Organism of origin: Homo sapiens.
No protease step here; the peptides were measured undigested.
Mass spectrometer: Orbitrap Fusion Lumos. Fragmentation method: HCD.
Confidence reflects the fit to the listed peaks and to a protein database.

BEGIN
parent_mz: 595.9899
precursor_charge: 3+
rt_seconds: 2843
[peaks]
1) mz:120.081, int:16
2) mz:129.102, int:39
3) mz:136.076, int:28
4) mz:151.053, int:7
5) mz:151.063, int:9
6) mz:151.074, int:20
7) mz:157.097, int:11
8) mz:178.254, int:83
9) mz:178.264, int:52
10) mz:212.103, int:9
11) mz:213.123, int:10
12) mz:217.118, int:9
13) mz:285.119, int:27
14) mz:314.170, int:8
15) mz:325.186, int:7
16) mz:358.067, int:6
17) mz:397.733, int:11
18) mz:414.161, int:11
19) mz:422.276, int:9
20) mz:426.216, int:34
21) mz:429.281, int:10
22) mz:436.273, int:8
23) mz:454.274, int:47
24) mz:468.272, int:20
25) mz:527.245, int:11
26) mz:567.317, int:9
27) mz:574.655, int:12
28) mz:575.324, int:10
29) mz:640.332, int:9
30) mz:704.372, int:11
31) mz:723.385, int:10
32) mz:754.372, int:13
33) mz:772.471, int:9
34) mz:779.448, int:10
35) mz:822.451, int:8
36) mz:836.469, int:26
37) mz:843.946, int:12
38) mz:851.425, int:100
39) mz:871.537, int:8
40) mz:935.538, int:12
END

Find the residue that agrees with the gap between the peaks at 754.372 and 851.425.
Here the gap is 97.053, a match for proline (P) with its residue mass of 97.053.

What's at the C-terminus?
Glutamate (E)

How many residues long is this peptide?
15 residues.

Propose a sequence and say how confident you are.
VGYKKM[Oxidation]VLPNLLEHE
Chance of being right: 99%

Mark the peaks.
285.119 y2 | 414.161 y3 | 527.245 y4 | 640.332 y5 | 754.372 y6 | 851.425 y7 | 426.216 y7++ | 843.946 y14++ | 157.097 b2 | 723.385 b6 | 822.451 b7 | 935.538 b8 | 468.272 b8++ | 871.537 b8-CH4SO | 129.102 a2 | 574.655 precursor-CH4SO+++ | 212.103 internal PN | 325.186 internal LPN | 567.317 internal PNLLE | 704.372 internal PNLLEH | 136.076 Imm-Y

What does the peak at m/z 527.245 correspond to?
That peak, m/z 527.245, is y4: the last 4 residues (LEHE), charge 1+.

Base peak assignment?
Ion: y7. m/z: 851.425. Corresponds to the last 7 residues (PNLLEHE), charge 1+.